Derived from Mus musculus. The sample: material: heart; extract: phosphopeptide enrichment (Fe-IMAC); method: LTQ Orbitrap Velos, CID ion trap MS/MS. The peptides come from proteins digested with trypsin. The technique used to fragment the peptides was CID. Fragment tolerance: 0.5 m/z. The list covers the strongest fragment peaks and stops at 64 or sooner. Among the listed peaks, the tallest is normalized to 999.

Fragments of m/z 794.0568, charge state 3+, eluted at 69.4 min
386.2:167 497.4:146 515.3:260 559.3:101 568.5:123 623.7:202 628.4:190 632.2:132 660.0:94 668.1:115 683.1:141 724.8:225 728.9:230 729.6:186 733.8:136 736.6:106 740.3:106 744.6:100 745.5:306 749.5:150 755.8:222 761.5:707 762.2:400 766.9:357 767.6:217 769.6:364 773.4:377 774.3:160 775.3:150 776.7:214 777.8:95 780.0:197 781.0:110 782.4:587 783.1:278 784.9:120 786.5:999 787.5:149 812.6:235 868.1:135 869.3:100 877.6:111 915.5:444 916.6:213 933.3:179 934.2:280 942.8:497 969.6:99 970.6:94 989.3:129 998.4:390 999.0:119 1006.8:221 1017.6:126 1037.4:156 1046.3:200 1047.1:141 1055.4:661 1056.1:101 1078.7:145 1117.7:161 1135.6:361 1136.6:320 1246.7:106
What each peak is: 386.2 y3 | 515.3 y4 | 628.4 y5 | 786.5 y7 | 915.5 y8 | 1135.6 y10 | 568.5 y10^2+ | 683.1 y12^2+ | 784.9 y14^2+ | 942.8 y17^2+ | 1006.8 y18^2+ | 497.4 b5 | 812.6 b8 | 1117.7 b11 | 559.3 b11^2+ | 998.4 b19^2+ | 1055.4 b20^2+ | 1246.7 y11-NH3 | 868.1 b17-H2O^2+ | 787.5 y7 13C | 916.6 y8 13C | 1136.6 y10 13C
Assignment: GPTLKPAFGM[+15.9949]TQGYEGTLENPR (0.99)
Calculated mass: 2379.1529 Da
Error: -1.8 ppm
Cleavages seen: 12 of 21
Protein: Isoform 3 of Titin (Ttn, A2ASS6-3)
Neutral mass: 2379.149 Da
Specificity: one end was not made by the enzyme